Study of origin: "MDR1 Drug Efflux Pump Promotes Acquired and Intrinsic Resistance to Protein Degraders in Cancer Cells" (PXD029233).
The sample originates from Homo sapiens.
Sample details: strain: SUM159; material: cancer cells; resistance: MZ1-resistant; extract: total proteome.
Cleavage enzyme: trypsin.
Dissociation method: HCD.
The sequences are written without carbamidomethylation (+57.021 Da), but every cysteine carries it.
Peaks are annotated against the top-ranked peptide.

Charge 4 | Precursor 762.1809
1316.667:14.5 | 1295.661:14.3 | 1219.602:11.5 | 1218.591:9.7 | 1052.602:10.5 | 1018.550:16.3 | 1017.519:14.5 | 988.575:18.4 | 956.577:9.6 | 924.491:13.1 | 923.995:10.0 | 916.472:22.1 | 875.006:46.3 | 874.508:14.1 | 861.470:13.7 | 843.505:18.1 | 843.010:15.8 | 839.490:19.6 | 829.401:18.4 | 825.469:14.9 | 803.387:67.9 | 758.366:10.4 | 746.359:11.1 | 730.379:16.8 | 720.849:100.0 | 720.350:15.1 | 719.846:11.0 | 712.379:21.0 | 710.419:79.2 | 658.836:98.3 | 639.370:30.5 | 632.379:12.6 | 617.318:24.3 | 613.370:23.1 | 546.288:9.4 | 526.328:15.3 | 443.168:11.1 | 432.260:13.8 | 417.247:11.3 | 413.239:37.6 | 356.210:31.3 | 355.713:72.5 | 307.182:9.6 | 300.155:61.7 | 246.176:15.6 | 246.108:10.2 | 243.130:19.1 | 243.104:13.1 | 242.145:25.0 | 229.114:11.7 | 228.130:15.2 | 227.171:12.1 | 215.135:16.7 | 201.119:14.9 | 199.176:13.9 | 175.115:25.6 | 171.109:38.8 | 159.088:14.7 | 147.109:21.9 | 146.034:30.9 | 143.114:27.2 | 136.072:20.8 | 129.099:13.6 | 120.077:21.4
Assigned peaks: y3+ +LER at 417.247, y5+ +PV at 613.370, y5++ at 307.182, y6+ +P at 710.419, y6++ at 355.713, y14++ at 839.490, y15++ +A at 875.006, y17++ +NL at 988.575, y18++ +Q at 1052.602, b3+ +TGS at 246.108, b8+ at 758.366, b9+ +A at 829.401, y15-CH4SO++ at 843.010, y17-CH4SO++ at 956.577, y15-CH4SO++ 13C at 843.505
Peptide candidates: {"TGSLEAAQALQNLALM(+15.99)RPELVIPPVLER": "90%"}
Mods: oxidation on M16
Molecular formula: C134H229N37O41S
Theoretical neutral mass: 3044.6692 Da
Bonds covered: 10 of 27
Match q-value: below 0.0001
Precursor neutral mass: 3044.694 Da